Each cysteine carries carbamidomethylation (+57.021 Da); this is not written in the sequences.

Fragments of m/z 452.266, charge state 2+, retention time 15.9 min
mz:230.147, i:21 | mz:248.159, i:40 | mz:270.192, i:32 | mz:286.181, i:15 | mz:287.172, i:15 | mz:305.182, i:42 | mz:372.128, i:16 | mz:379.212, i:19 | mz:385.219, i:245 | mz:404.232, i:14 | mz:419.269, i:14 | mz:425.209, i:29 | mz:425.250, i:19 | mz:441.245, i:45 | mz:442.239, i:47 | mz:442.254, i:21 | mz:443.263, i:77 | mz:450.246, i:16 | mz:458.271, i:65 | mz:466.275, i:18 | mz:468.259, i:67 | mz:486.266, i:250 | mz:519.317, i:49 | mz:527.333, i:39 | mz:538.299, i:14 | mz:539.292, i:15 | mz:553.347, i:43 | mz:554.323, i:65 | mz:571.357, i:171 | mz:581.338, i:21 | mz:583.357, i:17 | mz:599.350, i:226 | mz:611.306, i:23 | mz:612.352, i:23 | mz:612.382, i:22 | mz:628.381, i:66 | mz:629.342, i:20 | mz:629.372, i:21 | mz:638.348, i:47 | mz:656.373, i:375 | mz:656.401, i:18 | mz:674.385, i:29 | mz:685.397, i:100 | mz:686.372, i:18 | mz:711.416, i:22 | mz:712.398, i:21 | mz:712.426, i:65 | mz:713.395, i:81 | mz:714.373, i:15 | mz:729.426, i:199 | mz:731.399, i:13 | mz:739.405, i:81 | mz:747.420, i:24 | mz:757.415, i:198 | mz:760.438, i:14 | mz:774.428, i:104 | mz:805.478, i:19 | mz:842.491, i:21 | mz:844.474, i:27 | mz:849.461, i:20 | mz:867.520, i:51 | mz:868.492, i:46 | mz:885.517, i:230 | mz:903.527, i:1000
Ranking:
* RIDTLGTK, probability 99%
Modifications: none | Formula: C38H70N12O13 | Backbone bonds with an ion: 7 of 7 | Precursor neutral mass: 902.517 Da | Order not fixed by the main ion series: none
Peak labels: 230.147 (y2-H2O) | 248.159 (y2) | 270.192 (b2) | 287.172 (y3-H2O) | 305.182 (y3) | 379.212 (b7++) | 385.219 (b3) | 443.263 (precursor-H2O++) | 458.271 (a4) | 468.259 (b4-H2O) | 486.266 (b4) | 519.317 (y5) | 571.357 (a5) | 581.338 (b5-H2O) | 599.350 (b5) | 628.381 (a6) | 656.373 (b6) | 729.426 (a7) | 739.405 (b7-H2O) | 747.420 (y7) | 757.415 (b7) | 903.527 (precursor)

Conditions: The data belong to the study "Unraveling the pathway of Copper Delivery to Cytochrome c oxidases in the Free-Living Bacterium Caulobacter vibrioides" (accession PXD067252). The sample originates from Caulobacter vibrioides NA1000. Experimental condition: strain: NA1000; material: whole cells. The digesting enzyme was trypsin. The mass spectrometer used for acquisition was timsTOF Pro.